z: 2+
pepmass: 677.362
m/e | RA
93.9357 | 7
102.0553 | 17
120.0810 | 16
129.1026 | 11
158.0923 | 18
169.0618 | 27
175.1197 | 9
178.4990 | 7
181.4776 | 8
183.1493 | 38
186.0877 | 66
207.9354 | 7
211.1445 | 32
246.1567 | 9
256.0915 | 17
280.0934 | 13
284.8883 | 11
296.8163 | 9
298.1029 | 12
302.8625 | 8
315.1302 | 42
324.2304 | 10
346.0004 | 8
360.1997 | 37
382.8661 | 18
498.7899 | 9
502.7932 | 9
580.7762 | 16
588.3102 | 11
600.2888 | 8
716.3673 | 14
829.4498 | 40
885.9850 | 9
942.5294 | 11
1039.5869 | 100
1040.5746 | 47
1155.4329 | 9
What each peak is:
- y1, 175.12
- y2, 246.16
- y3, 360.20
- y5, 588.31
- y6, 716.37
- y7, 829.45
- y8, 942.53
- y9, 1039.59
- b2, 186.09
- b3, 315.13
- b2-17, 169.06
- b3-17, 298.10
- a2, 158.09
- internal PI-28, 183.15
- internal PI, 211.14
- internal PIL, 324.23
- y9 M+1, 1040.57
First choice: NAQ[Deamidated]PILQIDNAR (prob. 98%)
Modifications: deamidation on Q3; Formula: C57H96N18O20; Explained intensity: 71%; Backbone bonds with an ion: 9 of 11; Precursor neutral mass: 1352.709 Da

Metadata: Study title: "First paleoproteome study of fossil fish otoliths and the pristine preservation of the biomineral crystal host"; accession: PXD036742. The sample was sourced from Phycis phycis. The study tests whether proteins survive in Miocene fossil fish otoliths by comparing the proteome of fossil Phycis tenuis otoliths with modern Phycis phycis otoliths. Soluble and insoluble organic matrix fractions were digested sequentially with trypsin and Glu-C and analysed separately. The runs in this set come from the pooled fossil otolith sample. Otoliths powdered, bleach/H2O2 oxidized, decalcified in acetic acid; soluble (3 kDa filtered) and insoluble (pellet) matrix; MED-FASP sequential trypsin then Glu-C digestion; nanoLC-MS/MS on Q Exactive Plus, positive DDA. Experimental condition: material: sagittal otolith (pooled fossil specimens); time: Miocene, ca. 14.8-14.6 million years; setting: fossil, preserved in clay deposit.